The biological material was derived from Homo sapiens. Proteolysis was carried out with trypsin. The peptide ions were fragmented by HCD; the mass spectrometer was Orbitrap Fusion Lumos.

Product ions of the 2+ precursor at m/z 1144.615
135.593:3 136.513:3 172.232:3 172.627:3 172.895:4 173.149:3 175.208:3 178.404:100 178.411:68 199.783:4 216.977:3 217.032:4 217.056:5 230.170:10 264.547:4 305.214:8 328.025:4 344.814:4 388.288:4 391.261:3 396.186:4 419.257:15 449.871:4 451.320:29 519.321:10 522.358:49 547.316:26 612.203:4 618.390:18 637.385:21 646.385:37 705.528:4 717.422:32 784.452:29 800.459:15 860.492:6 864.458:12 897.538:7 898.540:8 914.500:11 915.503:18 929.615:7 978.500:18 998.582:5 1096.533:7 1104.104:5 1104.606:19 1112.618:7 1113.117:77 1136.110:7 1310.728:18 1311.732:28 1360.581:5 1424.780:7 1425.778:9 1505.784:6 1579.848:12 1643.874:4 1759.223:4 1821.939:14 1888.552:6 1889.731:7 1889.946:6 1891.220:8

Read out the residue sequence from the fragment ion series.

Precursor (2+) at m/z 1144.615: neutral mass 2287.215 Da.

y ions, from the C-terminus, starting at water plus a proton (19.018):
y1 451.320: +432.302 = K(+304.21)
y2 522.358: +71.038 = A
y3 637.385: +115.027 = D
y4 784.452: +147.067 = F
y5 897.538: +113.086 = L/I
y6 998.582: +101.044 = T
y7 1112.618: +114.036 = N
y9 1310.728: +198.110 = a gap consistent with P + T
y10 1424.780: +114.052 = N
MH+ exceeds the last y ion by 863.44, corresponding to residues not identified by this step

Reading the b ions from the N-terminus, with a proton (1.007) as the start:
b1 419.257: +418.250 = N with the terminal +304.21
b2 547.316: +128.059 = Q
b3 646.385: +99.069 = V
b4 717.422: +71.037 = A
b5 864.458: +147.036 = M(+15.99)
b6 978.500: +114.042 = N

Together the steps give (tmtpro)-NQVAM(ox)N[gap 198.110]NTLFDAK(tmtpro), with each open stretch written as its mass. Each L may be isoleucine.

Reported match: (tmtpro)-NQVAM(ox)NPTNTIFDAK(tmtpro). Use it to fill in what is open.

- PT: calculated 198.100, observed 198.110
Its calculated mass is 2287.213 Da, and the precursor gives 2287.215.

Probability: 99%
Explained peaks: 451.320 is y1+ | 522.358 is y2+ | 637.385 is y3+ | 784.452 is y4+ | 897.538 is y5+ | 998.582 is y6+ | 1112.618 is y7+ | 1310.728 is y9+ | 1424.780 is y10+ | 419.257 is b1+ | 547.316 is b2+ | 646.385 is b3+ | 717.422 is b4+ | 864.458 is b5+ | 978.500 is b6+ | 800.459 is b5-CH4SO+ | 914.500 is b6-CH4SO+ | 391.261 is a1+ | 519.321 is a2+ | 618.390 is a3+ | 1136.110 is prec-NH3++ | 305.214 is tag ion | 1311.732 is y9+ isotope | 1425.778 is y10+ isotope